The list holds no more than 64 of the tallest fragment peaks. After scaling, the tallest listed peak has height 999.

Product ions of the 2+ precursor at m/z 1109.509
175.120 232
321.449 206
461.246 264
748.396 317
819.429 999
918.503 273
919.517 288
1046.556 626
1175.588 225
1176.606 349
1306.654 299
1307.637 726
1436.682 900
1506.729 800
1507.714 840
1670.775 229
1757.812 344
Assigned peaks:
175.120 → y1
461.246 → y4
748.396 → y7
819.429 → y8
918.503 → y9
1046.556 → y10
1175.588 → y11
1306.654 → y12
1506.729 → y14
Call: ADFGASYAEMEQVASSLSQAR (0.90)
Mods: none
Molecular formula: C93H144N26O35S
Share of listed intensity explained: 51%
Bond coverage: 9 of 20
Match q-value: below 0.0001
Order not fixed by the main ion series: A1-Y7, A8-E9, S15-L17, S18-A20

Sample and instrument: Sample from Microbacterium sp. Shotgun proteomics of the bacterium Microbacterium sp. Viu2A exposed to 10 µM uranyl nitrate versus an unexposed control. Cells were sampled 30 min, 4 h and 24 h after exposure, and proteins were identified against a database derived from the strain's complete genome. Sample details: strain: Viu2A. Cleavage enzyme: trypsin. Acquisition was done on Q Exactive HF.